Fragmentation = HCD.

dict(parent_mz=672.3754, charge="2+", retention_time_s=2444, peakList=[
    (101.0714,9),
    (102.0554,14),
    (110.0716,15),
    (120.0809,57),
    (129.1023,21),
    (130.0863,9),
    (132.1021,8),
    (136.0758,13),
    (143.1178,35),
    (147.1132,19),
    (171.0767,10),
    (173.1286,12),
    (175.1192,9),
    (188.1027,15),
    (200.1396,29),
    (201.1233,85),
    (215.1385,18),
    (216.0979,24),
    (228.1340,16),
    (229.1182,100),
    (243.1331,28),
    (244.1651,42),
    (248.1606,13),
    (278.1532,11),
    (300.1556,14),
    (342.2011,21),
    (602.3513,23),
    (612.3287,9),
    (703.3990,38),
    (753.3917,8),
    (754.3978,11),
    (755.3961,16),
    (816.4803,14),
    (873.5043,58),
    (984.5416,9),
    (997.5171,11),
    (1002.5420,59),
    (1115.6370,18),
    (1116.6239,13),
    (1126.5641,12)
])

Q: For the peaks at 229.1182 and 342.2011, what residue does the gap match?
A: Gap of 113.0829 observed, consistent with residue mass 113.0841 for leucine or isoleucine (L/I).

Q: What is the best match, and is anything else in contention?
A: DLLEGLTGTSLPK
Assignment confidence: very strong, 99%

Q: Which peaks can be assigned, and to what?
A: 102.0554 (Imm-E), 129.1023 (y1-18), 130.0863 (y1-17), 147.1132 (y1), 201.1233 (a2), 215.1385 (internal LT), 229.1182 (b2), 243.1331 (internal LE), 244.1651 (y2), 300.1556 (internal LEG), 342.2011 (b3), 602.3513 (y6), 703.3990 (y7), 816.4803 (y8), 873.5043 (y9), 984.5416 (y10-18), 1002.5420 (y10), 1115.6370 (y11)

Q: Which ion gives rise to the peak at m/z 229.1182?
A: The peak at m/z 229.1182 is the ion b2, which here means the first 2 residues (DL), charge 1+.

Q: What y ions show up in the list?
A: y1, y2, y6, y7, y8, y9, y10 and y11.

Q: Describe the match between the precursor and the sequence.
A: Error +1.4 ppm vs. calculated m/z 672.3745.

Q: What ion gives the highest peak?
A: The peak at m/z 229.1182 belongs to b2, i.e. the first 2 residues (DL), charge 1+.